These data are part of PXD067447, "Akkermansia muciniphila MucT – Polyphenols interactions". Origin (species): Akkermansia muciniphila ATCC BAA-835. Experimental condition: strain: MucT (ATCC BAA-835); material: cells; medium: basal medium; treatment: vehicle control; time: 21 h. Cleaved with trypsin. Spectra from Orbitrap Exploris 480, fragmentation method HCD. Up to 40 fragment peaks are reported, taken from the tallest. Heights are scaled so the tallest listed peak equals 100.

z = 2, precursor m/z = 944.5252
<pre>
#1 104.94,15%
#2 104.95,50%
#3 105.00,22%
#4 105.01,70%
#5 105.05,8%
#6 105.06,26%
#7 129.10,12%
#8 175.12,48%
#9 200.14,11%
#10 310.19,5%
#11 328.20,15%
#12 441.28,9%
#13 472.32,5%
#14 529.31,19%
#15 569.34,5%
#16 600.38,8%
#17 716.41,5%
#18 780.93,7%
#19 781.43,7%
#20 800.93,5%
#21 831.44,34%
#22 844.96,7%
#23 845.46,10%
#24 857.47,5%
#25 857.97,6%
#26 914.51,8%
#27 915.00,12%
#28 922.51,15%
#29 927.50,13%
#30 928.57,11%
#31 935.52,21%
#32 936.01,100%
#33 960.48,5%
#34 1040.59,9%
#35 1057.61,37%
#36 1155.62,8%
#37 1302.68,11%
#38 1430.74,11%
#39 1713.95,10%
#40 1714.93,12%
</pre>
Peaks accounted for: 936.01 precursor-NH3++ | 175.12 y1+ | 1057.61 y9+ | 831.44 b7+ | 935.52 precursor-H2O++ | 529.31 y9++ | 328.20 b3+ | 1302.68 y11-NH3+ | 1430.74 y12-NH3+ | 928.57 y8+ | 200.14 b2+ | 845.46 y14++ iso1 | 441.28 b4+ | 1040.59 y9-NH3+ | 600.38 y5+ | 1155.62 y10-NH3+ | 781.43 y13++ iso1 | 844.96 y14++ | 780.93 y13++ | 857.97 b15++ iso1 | 569.34 b5+ | 857.47 b15++ | 960.48 b8+ | 800.93 b14++ | 716.41 b6+ | 472.32 y4+ | 310.19 b3-H2O+
Rank 1: AKQIQFDETARQALLR [0.99]
PTMs: none; Elemental formula: C82H138N26O25; Monoisotopic mass: 1887.0326 Da; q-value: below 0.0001; Protein match: Chaperonin GroEL (groEL, B2UKV8); Location: 2-17; Protein's organism: Akkermansia muciniphila